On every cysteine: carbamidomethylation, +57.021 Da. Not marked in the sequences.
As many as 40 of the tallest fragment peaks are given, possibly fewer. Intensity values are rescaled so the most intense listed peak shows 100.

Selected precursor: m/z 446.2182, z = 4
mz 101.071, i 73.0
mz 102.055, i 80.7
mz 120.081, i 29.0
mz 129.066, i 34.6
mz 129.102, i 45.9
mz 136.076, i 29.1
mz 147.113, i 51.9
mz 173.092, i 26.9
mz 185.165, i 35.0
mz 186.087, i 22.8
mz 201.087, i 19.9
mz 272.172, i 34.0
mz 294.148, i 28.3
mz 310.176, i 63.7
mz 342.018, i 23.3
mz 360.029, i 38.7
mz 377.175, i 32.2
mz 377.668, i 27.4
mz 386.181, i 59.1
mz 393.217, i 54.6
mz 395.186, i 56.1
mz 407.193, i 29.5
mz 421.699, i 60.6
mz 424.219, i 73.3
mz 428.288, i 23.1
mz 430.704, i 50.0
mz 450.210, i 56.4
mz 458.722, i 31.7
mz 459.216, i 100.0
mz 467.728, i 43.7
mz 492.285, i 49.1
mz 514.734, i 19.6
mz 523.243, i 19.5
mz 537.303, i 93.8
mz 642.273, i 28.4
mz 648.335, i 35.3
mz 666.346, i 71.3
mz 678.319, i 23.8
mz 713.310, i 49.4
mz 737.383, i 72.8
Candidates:
* QHHEVGTAGQAEINYK [0.99]
Mods: none; Precursor neutral mass: 1780.844 Da
Peak identities: [(101.071, "a1"), (102.055, "imm. E"), (129.066, "internal AG"), (129.102, "y1-H2O"), (136.076, "imm. Y"), (147.113, "y1"), (173.092, "internal TA"), (186.087, "internal GQ"), (201.087, "internal AE"), (310.176, "y2"), (386.181, "b7-H2O(2+)"), (395.186, "b7(2+)"), (407.193, "y3-NH3"), (421.699, "b8-H2O(2+)"), (424.219, "y3"), (430.704, "b8(2+)"), (450.210, "b9-H2O(2+)"), (459.216, "b9(2+)"), (514.734, "b10-NH3(2+)"), (523.243, "b10(2+)"), (537.303, "y4"), (648.335, "y5-H2O"), (666.346, "y5"), (737.383, "y6")]

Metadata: Protease used: trypsin. The measurements used Orbitrap Exploris 480 as the mass spectrometer and HCD for fragmentation.